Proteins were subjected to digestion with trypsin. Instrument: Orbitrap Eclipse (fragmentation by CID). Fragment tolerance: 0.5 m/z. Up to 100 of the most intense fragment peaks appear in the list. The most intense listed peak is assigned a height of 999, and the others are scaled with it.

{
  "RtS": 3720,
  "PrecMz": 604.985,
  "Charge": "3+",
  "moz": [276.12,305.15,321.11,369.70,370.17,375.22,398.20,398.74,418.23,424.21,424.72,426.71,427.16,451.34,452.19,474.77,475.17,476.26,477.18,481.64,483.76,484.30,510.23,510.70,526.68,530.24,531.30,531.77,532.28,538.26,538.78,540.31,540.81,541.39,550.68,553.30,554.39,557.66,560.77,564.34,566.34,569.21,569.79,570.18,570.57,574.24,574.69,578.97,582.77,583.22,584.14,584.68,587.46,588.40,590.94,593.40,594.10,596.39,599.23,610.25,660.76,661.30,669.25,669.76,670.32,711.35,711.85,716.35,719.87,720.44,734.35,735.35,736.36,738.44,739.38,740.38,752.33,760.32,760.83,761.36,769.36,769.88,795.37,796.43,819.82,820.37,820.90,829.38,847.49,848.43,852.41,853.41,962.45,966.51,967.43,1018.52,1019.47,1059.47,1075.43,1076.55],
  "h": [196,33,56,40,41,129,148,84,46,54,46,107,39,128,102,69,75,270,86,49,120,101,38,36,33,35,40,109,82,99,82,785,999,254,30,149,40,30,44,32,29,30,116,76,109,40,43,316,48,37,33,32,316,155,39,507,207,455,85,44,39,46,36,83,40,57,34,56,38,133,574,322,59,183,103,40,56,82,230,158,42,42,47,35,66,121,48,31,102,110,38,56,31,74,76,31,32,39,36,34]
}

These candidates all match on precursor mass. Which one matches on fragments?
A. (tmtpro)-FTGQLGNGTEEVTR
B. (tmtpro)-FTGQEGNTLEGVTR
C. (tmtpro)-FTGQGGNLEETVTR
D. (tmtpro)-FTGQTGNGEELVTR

C fits best. Compare the matched b and y ions: 11 for A, 8 for B, 18 for C and 8 for D.

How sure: 99%
What each peak is: y(2) = 276.12, y(3) = 375.22, y(4) = 476.26, y(4)+i = 477.18, b(7)^2 = 483.76, y(10)^2 = 538.26, b(8)^2 = 540.31, b(2) = 553.30, b(2)+i = 554.39, y(11)-18^2 = 593.40, precursor-18^3 = 599.23, b(3) = 610.25, y(6)-18 = 716.35, y(6) = 734.35, y(6)+i = 735.35, b(4) = 738.44, b(4)+i = 739.38, b(12)-18^2 = 760.32, b(5) = 795.37, b(13)^2 = 820.37, y(7) = 847.49, b(6) = 852.41, b(7) = 966.51, y(9) = 1018.52, y(10) = 1075.43